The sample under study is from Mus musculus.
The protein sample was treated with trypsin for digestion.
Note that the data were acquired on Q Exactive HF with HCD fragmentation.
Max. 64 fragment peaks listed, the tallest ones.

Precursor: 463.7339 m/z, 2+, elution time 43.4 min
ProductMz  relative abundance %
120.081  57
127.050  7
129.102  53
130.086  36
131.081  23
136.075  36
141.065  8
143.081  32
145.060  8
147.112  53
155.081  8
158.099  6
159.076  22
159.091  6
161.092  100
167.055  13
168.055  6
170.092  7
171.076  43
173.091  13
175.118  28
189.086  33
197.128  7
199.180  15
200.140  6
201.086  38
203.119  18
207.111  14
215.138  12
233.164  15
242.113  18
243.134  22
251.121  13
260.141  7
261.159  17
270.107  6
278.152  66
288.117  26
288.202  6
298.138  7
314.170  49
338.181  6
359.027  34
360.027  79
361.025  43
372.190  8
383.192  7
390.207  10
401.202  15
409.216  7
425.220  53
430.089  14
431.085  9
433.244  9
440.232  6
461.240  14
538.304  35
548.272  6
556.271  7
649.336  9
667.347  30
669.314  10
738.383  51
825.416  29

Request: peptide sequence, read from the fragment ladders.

The precursor m/z of 463.7339 at charge 2+ translates to a neutral mass of 925.453 Da.

Take water plus a proton (19.018) as the start and read the y series from the C-terminus:
y1 147.112: +128.094 = K
y2 278.152: +131.040 = M
y3 425.220: +147.068 = F
y4 538.304: +113.084 = L/I
y5 667.347: +129.043 = E
y6 738.383: +71.036 = A
y7 825.416: +87.033 = S
Taking the last y ion from MH+ leaves 101.04 = T

Match: TSAELFMK, calculated mass 925.458 Da. The ladders do not distinguish L from I.

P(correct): 99%
Peak annotations: 120.081 [immonium F], 129.102 [y1-18], 130.086 [y1-17], 131.081 [int. SA-28], 141.065 [int. SA-18], 147.112 [y1], 159.076 [int. SA], 161.092 [a2], 171.076 [b2-18], 173.091 [int. AE-28], 189.086 [b2], 201.086 [int. AE], 215.138 [int. EL-28], 233.164 [int. LF-28], 242.113 [b3-18], 243.134 [int. EL], 260.141 [y2-18], 261.159 [int. LF], 270.107 [int. SAE-18], 278.152 [y2], 288.117 [int. SAE], 314.170 [int. AEL], 401.202 [int. SAEL], 425.220 [y3], 461.240 [int. AELF], 538.304 [y4], 649.336 [y5-18], 667.347 [y5], 738.383 [y6], 825.416 [y7]